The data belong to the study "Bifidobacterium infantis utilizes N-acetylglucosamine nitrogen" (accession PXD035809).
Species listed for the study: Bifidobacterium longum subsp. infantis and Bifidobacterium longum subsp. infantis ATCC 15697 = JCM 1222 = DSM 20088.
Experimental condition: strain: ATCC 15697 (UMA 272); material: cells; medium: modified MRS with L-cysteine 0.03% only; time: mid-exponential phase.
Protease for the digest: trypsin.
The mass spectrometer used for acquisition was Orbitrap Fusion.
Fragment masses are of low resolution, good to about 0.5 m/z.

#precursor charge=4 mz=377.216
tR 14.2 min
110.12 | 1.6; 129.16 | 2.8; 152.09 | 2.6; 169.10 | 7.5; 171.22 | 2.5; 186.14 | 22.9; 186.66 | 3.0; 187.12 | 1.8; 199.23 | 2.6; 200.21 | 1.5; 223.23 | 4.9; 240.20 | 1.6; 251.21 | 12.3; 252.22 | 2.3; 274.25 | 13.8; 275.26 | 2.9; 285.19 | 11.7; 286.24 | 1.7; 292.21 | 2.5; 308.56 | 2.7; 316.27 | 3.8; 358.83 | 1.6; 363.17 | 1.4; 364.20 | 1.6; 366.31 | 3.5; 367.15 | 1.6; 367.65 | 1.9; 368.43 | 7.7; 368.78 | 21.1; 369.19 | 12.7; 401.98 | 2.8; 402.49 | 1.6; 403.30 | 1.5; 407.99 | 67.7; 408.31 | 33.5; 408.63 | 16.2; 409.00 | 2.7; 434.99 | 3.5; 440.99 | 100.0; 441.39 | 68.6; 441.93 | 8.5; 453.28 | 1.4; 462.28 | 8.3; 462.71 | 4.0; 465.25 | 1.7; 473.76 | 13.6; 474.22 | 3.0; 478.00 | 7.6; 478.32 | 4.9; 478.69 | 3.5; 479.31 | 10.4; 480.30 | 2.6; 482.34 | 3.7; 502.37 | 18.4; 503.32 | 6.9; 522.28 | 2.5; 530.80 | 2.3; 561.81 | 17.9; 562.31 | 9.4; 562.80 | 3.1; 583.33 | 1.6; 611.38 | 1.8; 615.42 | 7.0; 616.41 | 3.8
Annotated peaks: 482.34 (y(4)), 562.31 (y(11)(2+)), 407.99 (y(12)(3+)), 440.99 (y(13)(3+)), 186.14 (b(2)), 285.19 (b(3)), 369.19 (b(8)(2+)), 169.10 (b(2)-NH3), 462.28 (y(9)(2+) or b(10)(2+))
Putative IDs:
* GQVVAKPGSVTPHTK (0.99)
Mods: none
Chemical formula: C66H112N20O20
Intensity explained: 40%
Backbone bonds with an ion: 5 of 14
Protein match: Elongation factor Tu (tuf, B7GU46)
Position in protein: 295-309
Observed mass: 1504.835 Da
Residues whose order the peaks leave open: G1-Q2, A5-G8, S9-T11, P12-K15